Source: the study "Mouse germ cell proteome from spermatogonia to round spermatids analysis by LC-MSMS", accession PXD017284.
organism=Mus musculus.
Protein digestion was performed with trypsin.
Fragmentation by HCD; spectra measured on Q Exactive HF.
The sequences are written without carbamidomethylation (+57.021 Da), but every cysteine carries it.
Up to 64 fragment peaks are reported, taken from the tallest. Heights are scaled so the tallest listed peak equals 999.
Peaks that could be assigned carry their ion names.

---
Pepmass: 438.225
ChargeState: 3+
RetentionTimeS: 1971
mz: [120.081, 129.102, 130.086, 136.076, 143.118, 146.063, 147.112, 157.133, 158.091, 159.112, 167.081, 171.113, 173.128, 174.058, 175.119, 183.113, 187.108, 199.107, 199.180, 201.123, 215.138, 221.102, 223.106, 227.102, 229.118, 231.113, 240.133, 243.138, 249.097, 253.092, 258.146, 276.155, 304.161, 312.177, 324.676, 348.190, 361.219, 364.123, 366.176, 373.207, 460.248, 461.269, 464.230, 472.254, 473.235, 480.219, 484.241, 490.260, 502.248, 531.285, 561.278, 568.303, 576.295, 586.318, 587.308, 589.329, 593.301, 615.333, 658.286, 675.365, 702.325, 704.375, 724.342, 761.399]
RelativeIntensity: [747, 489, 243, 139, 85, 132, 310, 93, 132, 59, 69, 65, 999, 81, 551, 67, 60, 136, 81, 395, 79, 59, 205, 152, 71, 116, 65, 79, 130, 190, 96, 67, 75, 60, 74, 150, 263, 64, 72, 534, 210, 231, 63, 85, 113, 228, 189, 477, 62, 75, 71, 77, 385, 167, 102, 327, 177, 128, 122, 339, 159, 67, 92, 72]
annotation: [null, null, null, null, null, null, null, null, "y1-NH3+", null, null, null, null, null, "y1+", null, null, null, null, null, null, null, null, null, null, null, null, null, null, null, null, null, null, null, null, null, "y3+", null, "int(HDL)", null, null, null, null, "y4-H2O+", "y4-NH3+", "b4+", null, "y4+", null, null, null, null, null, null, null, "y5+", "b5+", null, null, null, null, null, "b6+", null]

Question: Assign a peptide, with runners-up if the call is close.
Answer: VQHDLMVESVR [99%]
Probably co-isolated: NKETLIIEPEK (3+), giving y1+ = 147.112 | y2+ = 276.155 | y3+ = 373.207 | y4+ = 502.248 | b5+ = 586.318 | y5+ = 615.333